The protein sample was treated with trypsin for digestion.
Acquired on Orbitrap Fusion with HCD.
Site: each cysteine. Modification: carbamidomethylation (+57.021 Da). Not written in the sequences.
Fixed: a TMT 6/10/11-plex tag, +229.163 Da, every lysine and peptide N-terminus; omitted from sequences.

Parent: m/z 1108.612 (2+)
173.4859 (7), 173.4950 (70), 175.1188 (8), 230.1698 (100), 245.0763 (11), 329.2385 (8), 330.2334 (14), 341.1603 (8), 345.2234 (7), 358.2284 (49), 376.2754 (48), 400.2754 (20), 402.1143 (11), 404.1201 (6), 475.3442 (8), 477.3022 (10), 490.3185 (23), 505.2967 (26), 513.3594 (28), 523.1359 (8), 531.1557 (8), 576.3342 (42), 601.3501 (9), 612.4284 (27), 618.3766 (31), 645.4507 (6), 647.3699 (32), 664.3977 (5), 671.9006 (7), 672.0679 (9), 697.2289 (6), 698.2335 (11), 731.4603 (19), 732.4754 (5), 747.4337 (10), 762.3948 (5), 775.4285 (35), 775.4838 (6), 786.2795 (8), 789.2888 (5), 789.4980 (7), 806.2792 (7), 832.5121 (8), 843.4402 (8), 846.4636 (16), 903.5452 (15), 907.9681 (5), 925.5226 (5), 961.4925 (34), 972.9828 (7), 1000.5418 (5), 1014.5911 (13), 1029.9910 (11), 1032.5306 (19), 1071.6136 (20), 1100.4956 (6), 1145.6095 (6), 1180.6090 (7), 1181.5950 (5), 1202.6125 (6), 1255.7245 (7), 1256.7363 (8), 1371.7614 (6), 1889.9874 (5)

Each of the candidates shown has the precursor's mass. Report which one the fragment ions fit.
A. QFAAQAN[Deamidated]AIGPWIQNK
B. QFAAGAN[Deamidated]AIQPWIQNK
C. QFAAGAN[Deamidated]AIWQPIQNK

Answer: A

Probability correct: 99%
Peak identities:
  376.28 y1
  490.32 y2
  618.38 y3
  731.46 y4
  1014.59 y6
  1071.61 y7
  1255.72 y9
  358.23 b1
  505.30 b2
  576.33 b3
  647.37 b4
  775.43 b5
  846.46 b6
  961.49 b7
  1032.53 b8
  1145.61 b9
  601.35 y3-NH3
  330.23 a1
  477.30 a2
  747.43 a5
  341.16 int GPW
  230.17 whole tag
  1256.74 y9 13C